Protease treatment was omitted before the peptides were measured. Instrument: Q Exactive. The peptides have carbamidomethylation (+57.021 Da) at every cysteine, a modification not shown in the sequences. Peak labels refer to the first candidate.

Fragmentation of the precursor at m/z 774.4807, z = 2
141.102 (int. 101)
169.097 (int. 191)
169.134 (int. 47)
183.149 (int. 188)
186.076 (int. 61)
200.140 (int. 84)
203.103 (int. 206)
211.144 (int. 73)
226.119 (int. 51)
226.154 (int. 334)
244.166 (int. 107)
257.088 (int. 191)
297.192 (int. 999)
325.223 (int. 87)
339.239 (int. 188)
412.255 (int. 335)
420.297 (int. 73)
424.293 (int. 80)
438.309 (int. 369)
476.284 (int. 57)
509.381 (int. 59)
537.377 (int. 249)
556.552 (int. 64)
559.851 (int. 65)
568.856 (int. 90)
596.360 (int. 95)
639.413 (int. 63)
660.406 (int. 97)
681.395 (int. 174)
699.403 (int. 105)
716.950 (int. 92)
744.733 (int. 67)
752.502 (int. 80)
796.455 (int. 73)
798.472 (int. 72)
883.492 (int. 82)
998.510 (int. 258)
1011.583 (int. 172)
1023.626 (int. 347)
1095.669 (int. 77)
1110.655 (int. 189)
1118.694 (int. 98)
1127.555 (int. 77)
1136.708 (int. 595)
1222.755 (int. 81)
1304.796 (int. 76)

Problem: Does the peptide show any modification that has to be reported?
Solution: No reportable modification.

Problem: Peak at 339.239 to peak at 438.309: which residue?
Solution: The step is 99.070; valine (V) has residue mass 99.068 and matches it.

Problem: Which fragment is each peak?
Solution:
244.166	y2+
412.255	y4+
699.403	y7+
796.455	y8+
883.492	y9+
1011.583	y10+
1110.655	y11+
211.144	b2+
339.239	b3+
438.309	b4+
537.377	b5+
752.502	b7+
1023.626	b10+
1136.708	b11+
568.856	b11++
1304.796	b13+
716.950	b14++
226.154	y2-H2O+
297.192	y3-H2O+
681.395	y7-H2O+
596.360	y12-H2O++
660.406	y13-H2O++
420.297	b4-H2O+
1118.694	b11-H2O+
559.851	b11-H2O++
183.149	a2+
509.381	a5+
141.102	int. PA-CO
169.097	int. PA
200.140	int. AK
325.223	int. PKV
424.293	int. PKVV

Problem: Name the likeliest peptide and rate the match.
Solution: IPKVVKSPSSLPAKP (near certain, 99%)

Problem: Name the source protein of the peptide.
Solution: SLAM family member 7 (Slamf7, Q8BHK6, Mus musculus), residues 307 to 321.

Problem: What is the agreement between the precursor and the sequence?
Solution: The theoretical m/z is 774.4796, which gives an error of +1.4 ppm.

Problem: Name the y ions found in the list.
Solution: y2, y4, y7, y8, y9, y10 and y11.